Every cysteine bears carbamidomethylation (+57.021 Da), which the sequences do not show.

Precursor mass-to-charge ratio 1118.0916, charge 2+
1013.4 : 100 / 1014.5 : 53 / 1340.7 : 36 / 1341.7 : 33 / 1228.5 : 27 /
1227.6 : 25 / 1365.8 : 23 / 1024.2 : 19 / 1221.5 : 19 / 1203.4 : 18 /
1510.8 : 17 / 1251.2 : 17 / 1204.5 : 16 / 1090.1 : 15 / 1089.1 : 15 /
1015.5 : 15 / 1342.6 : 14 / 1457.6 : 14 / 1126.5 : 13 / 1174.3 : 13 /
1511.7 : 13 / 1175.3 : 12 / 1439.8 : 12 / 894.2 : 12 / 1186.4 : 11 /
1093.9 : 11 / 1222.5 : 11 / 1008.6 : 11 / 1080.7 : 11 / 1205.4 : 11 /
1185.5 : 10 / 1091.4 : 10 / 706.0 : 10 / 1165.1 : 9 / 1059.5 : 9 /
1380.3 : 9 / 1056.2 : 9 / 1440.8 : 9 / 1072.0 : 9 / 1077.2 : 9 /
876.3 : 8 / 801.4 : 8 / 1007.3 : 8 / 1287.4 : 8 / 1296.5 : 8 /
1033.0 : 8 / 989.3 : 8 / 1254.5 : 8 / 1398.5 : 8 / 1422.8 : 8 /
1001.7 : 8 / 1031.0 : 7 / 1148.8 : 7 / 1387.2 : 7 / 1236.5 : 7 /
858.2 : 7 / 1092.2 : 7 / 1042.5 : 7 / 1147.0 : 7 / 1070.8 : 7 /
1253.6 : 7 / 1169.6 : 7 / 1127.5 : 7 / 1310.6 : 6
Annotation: [(801.4, "y8"), (1013.4, "y10"), (1126.5, "y11"), (1227.6, "y12"), (1340.7, "y13"), (1439.8, "y14"), (1510.8, "y15"), (1008.6, "y20++"), (894.2, "b9"), (1007.3, "b10"), (1221.5, "b12"), (1422.8, "y14-NH3"), (876.3, "b9-H2O"), (989.3, "b10-H2O"), (1091.4, "b11-NH3"), (1014.5, "y10 M+1"), (1127.5, "y11 M+1"), (1222.5, "b12 M+1"), (1341.7, "y13 M+1"), (1440.8, "y14 M+1"), (1511.7, "y15 M+1")]
Best match: MSFSN[Deamidated]GVAVLTIPDVQISLGGK with an M+1 precursor
Match probability: 0.85
Bonds covered: 8 of 21
Residues whose order the peaks leave open: M1-S2, F3-V7, P13-D14, V15-K22

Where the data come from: Protein cleavage by trypsin. The peptide ions were fragmented by CID. Expect fragment mass errors of up to 0.5 m/z.